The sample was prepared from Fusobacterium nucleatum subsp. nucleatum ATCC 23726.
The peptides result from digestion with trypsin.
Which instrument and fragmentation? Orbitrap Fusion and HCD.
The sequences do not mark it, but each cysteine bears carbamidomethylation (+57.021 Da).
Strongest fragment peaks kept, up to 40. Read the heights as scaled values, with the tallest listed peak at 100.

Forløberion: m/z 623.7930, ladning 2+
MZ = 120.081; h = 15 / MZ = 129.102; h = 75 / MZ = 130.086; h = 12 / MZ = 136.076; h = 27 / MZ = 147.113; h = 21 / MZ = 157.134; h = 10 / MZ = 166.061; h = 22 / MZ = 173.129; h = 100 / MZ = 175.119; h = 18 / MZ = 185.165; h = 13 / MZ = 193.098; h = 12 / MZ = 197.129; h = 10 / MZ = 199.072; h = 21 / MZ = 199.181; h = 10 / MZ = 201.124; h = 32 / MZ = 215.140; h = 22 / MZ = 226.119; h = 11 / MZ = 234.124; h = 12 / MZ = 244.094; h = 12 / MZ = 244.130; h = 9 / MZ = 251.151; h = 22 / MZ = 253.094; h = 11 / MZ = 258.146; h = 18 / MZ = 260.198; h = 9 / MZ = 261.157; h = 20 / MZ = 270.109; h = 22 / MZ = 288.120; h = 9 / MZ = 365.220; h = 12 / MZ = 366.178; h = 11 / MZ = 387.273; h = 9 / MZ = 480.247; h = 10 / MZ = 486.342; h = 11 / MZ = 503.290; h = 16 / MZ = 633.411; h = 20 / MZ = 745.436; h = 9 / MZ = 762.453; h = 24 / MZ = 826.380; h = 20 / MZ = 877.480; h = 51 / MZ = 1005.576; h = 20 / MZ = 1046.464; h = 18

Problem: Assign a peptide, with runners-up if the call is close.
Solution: SLGYSMQDFAK - 99%

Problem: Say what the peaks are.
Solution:
173.129 a2
129.102 y1-H2O
201.124 b2
136.076 imm. Y
147.113 y1
826.380 y7
1046.464 y9
258.146 b3
120.081 imm. F
130.086 y1-NH3
365.220 y3
480.247 y4
Likely co-fragmented peptide: EIKDEFVVLR, 2+, precursor 624.35. Ions: y1 175.119, y3 387.273, y4 486.342, y5 633.411, y6 762.453, y7 877.480, y8 1005.576